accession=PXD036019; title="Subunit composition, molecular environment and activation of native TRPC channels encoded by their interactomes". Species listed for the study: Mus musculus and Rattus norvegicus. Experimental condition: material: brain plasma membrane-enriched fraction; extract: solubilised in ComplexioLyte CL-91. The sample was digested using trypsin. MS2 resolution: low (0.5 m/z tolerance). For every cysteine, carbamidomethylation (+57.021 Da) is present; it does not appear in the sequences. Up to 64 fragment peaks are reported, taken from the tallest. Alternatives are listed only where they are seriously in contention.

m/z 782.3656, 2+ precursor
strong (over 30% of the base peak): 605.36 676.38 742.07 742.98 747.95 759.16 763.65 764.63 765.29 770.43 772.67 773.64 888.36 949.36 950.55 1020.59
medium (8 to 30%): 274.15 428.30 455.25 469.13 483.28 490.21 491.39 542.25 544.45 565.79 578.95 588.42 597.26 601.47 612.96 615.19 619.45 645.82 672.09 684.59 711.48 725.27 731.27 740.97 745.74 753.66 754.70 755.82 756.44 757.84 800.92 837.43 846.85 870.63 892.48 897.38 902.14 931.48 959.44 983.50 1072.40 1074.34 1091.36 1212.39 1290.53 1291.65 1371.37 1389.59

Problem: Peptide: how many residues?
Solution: Peptide length = 17 residues.

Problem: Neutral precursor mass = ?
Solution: 1562.717 Da, where the mass equals 2 times (m/z − 1.00728).

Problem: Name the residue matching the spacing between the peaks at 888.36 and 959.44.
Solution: The match is alanine (A): gap 71.08, residue mass 71.04.

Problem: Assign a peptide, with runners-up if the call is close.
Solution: AAATSAAAGESADSEVR
Probability: 99%

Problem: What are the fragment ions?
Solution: 274.15 y2, 455.25 b6-H2O, 490.21 y4, 544.45 b7, 597.26 b8-H2O, 605.36 y5, 615.19 b8, 676.38 y6, 711.48 y15 2+, 773.64 p-H2O 2+, 888.36 b11, 892.48 y8, 931.48 y9-H2O or a12, 949.36 y9, 950.55 y9 isotope, 959.44 b12, 1020.59 y10, 1074.34 b13, 1091.36 y11, 1290.53 b15, 1291.65 b15 isotope, 1389.59 b16

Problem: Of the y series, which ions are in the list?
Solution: y2, y4, y5, y6, y8, y9, y10, y11 and y15.

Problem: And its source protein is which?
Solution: Pantothenate kinase 2 (Pank2, F1LT70, Rattus norvegicus), residues 29 to 45.